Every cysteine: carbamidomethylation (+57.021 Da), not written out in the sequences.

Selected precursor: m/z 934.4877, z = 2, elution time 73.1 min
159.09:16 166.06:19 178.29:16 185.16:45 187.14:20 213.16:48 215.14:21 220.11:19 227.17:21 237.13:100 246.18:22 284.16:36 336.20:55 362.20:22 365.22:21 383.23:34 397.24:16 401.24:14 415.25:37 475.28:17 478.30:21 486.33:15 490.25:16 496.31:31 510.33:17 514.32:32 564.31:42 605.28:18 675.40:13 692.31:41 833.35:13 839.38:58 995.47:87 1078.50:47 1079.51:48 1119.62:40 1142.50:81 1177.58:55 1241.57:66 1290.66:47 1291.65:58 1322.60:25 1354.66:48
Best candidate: LVSTLLVM(+15.99)GVFSDEDVK
Reliability: 99%
Other contenders: none close
Elemental formula: C83H138N18O28S | Mass error: -2.2 ppm | Matched intensity: 63% | Bond coverage: 11 of 16 | Organism: Mus musculus
Labelled peaks:
246.18: y2
490.25: y4
605.28: y5
692.31: y6
839.38: y7
995.47: y9
1142.50: y10
1241.57: y11
1354.66: y12
213.16: b2
401.24: b4
514.32: b5
1078.50: y10-64
1290.66: y12-64
383.23: b4-18
496.31: b5-18
185.16: a2
486.33: a5
187.14: internal-TL-28
215.14: internal-TL
227.17: internal-LL
415.25: internal-STLL
1079.51: y10-64 iso1
1291.65: y12-64 iso1

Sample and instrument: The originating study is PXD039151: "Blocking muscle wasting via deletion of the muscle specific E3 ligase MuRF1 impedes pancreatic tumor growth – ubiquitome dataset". This one is from Mus musculus. Sample details: material: tibialis anterior muscle (pooled); extract: diGly (K-ε-GG) ubiquitin remnant peptide enrichment. Enzymatic digestion was performed using trypsin. For these measurements the instrument was Orbitrap Fusion Lumos and fragmentation was done by HCD.